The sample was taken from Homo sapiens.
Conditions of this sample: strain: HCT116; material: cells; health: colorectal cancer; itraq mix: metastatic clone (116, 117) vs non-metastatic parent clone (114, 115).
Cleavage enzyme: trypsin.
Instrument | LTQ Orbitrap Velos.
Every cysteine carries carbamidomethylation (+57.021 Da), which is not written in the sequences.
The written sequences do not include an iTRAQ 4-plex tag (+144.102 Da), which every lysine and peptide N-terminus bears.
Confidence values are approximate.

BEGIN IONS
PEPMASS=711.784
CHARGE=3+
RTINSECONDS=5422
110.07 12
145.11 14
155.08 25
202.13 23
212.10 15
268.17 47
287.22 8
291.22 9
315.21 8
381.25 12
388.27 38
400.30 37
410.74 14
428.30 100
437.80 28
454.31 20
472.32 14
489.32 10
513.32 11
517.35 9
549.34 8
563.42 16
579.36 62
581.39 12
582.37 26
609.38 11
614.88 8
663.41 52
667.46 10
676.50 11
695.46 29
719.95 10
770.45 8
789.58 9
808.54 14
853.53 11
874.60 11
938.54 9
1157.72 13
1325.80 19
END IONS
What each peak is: 291.22 y1 +K, 388.27 y2 +P, 489.32 y3 +T, 874.60 y5 +KL, 437.80 y5^2+, 1157.72 y8 +PAD, 579.36 y8^2+, 614.88 y9^2+ +A, 1325.80 y10 +P, 663.41 y10^2+, 719.95 y11^2+ +L, 853.53 y14^2+ +PGL, 202.13 b1 +G, 315.21 b2 +L, 428.30 b3 +L, 582.37 b5 +PG, 695.46 b6 +L, 808.54 b7 +L, 287.22 a2, 400.30 a3, 667.46 a6, 155.08 int(PG), 268.17 int(LPG), 381.25 int(LLPG), 549.34 int(PGLLPA), 770.45 int(PADKLT), 145.11 tag ion
Shortlist:
1. GLLPGLLPAPADKLTPK: 99%
PTMs: only the fixed ones; Explained intensity: 80%; Bonds covered: 12 of 16; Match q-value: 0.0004; Protein's organism: Homo sapiens